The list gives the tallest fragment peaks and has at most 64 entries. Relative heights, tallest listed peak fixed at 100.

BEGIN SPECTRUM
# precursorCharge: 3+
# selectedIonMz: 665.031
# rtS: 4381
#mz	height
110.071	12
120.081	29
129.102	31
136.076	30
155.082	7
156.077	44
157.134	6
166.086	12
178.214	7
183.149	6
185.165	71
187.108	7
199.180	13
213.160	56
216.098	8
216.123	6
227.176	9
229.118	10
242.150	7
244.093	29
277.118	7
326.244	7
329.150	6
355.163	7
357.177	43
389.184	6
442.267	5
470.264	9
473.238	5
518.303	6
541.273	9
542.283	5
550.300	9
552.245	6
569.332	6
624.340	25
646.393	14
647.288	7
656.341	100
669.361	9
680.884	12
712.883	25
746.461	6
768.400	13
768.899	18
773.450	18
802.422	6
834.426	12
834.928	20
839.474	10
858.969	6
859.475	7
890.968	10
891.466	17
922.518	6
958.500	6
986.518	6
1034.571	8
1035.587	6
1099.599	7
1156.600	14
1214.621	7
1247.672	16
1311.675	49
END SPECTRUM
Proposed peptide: VIIDQLPDLM[Oxidation]GLKATNVH, probability 0.99
Mods: oxidation on M10
Theoretical neutral mass: 1992.0714 Da
Bonds covered: 10 of 17
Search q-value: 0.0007
From protein: Low-density lipoprotein receptor-related protein 6 (LRP6, O75581)
Location: 567-584
Order not shown by the fragments: V1-I2, D4-Q5, G11-K13, A14-V17
Marked peaks: 656.341 -> y12^2, 185.165 -> a2, 213.160 -> b2, 1311.675 -> y12, 156.077 -> y1, 357.177 -> IDQ internal, 244.093 -> DQ internal, 624.340 -> y12-CH4SO^2, 712.883 -> y13^2, 834.928 -> y15^2 M+1, 768.899 -> y14-NH3^2 M+1, 891.466 -> y16^2 M+1, 1247.672 -> y12-CH4SO, 199.180 -> II-CO internal, 768.400 -> y14-NH3^2, 834.426 -> y15^2, 680.884 -> y13-CH4SO^2, 110.071 -> immonium H, 839.474 -> y8, 229.118 -> ID internal, 890.968 -> y16^2, 227.176 -> II internal, 541.273 -> y5, 470.264 -> IIDQ internal, 550.300 -> y10^2, 216.098 -> TN internal, 859.475 -> y16-CH4SO^2 M+1, 242.150 -> QL internal, 1099.599 -> y10, 1214.621 -> y11, 326.244 -> b3, 518.303 -> y10-CH4SO^2, 569.332 -> b5, 858.969 -> y16-CH4SO^2, 802.422 -> y15-CH4SO^2, 986.518 -> y9, 922.518 -> y9-CH4SO

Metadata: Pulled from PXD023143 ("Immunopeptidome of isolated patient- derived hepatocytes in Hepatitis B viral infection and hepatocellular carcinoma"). This one is from Homo sapiens. The sample: extract: HLA-I bound peptides (immunoprecipitation). Take into account that no protease digestion was applied to these peptides. Instrument: Orbitrap Fusion Lumos (fragmentation by HCD).